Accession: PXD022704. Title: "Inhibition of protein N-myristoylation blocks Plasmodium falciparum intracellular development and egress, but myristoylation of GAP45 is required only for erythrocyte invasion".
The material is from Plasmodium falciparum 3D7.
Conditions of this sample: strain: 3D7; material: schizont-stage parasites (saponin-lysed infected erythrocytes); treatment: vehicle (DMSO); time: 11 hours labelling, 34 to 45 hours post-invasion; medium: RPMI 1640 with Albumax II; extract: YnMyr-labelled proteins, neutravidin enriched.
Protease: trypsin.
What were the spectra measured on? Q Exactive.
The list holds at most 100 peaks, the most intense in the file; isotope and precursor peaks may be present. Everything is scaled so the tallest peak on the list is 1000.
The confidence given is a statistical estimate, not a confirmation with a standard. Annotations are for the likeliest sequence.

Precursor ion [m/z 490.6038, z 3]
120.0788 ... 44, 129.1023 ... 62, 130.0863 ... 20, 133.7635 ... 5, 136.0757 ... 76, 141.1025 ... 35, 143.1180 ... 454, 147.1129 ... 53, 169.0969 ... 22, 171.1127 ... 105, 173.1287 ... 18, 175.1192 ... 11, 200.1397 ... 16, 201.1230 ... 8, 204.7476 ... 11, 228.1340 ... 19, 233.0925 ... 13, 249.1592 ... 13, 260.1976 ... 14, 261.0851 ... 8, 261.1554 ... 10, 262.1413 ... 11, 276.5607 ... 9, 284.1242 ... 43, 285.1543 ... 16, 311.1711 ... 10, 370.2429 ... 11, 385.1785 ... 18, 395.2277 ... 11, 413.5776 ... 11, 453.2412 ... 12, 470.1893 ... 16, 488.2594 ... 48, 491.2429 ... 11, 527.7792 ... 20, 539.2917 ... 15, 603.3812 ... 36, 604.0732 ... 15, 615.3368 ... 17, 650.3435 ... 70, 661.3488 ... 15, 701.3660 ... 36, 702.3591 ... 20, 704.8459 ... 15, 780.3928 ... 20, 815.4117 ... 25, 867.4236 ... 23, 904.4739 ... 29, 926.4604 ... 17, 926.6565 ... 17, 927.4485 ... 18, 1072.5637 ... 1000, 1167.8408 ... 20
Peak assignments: 147.1129 -> y(1), 260.1976 -> y(2), 603.3812 -> y(5), 395.2277 -> y(7)^2, 904.4739 -> y(8), 488.2594 -> y(9)^2, 1072.5637 -> y(10), 650.3435 -> y(13)^2, 171.1127 -> b(2), 228.1340 -> b(3), 285.1543 -> b(4), 867.4236 -> b(10), 129.1023 -> y(1)-18, 130.0863 -> y(1)-17, 527.7792 -> y(10)-18^2, 143.1180 -> a(2), 200.1397 -> a(3), 141.1025 -> internal-PA-28, 169.0969 -> internal-PA, 284.1242 -> internal-PAD, 470.1893 -> internal-PADAD
Matches:
* GIGGIPADADKNTIK 0.99
PTMs: none; Molecular formula: C63H108N18O22; Matched intensity: 79%; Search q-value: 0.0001; Protein match: 60S ribosomal protein L13 (PF3D7_0814000, Q8IAX6); Position in protein: 135-149; Protein's organism: Plasmodium falciparum; Order not shown by the fragments: G1-I2, A9-D10, K11-T13